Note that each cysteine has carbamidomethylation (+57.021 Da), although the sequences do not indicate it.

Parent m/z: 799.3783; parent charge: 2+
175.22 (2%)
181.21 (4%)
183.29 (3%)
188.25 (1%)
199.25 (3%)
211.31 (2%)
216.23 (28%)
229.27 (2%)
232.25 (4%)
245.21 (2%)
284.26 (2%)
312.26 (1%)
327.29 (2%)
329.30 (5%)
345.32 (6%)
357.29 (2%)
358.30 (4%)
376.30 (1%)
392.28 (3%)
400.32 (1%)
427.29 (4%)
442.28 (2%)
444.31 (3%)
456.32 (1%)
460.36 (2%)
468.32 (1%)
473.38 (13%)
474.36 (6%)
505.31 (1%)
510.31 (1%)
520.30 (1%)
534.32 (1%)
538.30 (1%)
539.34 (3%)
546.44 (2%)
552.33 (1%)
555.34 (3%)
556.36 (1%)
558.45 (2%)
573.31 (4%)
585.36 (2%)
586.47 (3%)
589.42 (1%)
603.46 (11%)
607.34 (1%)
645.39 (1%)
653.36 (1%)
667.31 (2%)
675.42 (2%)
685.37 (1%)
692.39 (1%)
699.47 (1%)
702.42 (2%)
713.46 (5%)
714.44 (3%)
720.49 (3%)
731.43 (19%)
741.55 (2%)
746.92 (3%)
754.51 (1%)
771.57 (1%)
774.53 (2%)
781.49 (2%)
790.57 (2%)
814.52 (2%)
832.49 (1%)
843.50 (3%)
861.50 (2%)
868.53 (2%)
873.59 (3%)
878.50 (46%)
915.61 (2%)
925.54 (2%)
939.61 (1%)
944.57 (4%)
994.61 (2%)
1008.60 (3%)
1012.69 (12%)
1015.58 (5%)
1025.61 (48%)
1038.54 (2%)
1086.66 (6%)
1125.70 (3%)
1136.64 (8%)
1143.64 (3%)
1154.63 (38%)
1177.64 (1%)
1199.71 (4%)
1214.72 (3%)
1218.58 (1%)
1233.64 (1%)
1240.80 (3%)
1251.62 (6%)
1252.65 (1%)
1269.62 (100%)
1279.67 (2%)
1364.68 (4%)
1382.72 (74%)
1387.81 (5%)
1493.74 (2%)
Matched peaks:
199.25  b2-NH3
216.23  b2
232.25  y2
329.30  b3
345.32  y3
427.29  b4-NH3
444.31  b4
474.36  y4
555.34  b5-H2O
573.31  b5
585.36  y5-H2O
586.47  y5-NH3
603.46  y5
713.46  y6-H2O
720.49  b6
731.43  y6
790.57  p-H2O(2+)
861.50  y7-NH3
878.50  y7
1008.60  y8-NH3
1025.61  y8
1136.64  y9-H2O
1154.63  y9
1251.62  y10-H2O
1269.62  y10
1364.68  y11-H2O
1382.72  y11
Match: SQIDEFFQEELGR (prob. 99%)
Modified residues: none
Precursor error: +0.0 ppm
Share of listed intensity explained: 72%
Cleavages seen: 10 of 12
Residues the ladder does not order: S1-Q2, G12-R13

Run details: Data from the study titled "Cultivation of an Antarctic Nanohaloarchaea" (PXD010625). Protease for the digest: trypsin. MS/MS acquired on Orbitrap Fusion Lumos. Expect fragment mass errors of up to 0.5 m/z.